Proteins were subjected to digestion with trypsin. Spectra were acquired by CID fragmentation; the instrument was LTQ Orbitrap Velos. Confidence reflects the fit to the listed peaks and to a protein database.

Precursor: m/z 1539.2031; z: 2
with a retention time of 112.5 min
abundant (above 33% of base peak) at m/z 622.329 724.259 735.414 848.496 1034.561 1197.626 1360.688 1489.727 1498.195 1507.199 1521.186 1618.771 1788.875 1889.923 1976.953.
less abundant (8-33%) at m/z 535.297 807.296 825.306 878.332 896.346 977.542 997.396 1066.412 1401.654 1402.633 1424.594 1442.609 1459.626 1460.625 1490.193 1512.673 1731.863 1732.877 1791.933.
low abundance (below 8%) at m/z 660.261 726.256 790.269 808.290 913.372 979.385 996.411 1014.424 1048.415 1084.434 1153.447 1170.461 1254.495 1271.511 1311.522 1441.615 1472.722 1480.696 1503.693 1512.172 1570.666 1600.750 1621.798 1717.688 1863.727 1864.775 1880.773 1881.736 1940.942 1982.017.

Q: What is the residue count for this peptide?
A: A total of 27 residues.

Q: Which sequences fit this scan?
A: QM(ox)STNYTATSSTGLQ(deam)EYYGEILSNVFR
Estimated confidence: 99%

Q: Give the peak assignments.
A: y9 (1034.561); y12 (1489.727); y10 (1197.626); y13 (1618.771); y15 (1788.875); y11 (1360.688); y6 (735.414); b6-NH3 (724.259); parent-CH4SO++ (1507.199); y5 (622.329); y17 (1976.953); y7 (848.496); y16 (1889.923); b7-NH3 (825.306); b9-NH3 (997.396); y14 isotope (1732.877); y8 (977.542); y14 (1731.863); b14-NH3 (1442.609); b8-NH3 (896.346); y4 (535.297); y25++ (1401.654); b14 isotope (1460.625); b14 (1459.626); b14-H2O (1441.615); b12-H2O (1271.511); b15-H2O (1570.666); b9 (1014.424); b8 (913.372); b9-H2O (996.411); b17 (1880.773); b11-H2O (1170.461); y13-H2O (1600.750)

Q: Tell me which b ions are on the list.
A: b8, b9, b14 and b17.

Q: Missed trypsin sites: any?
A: No.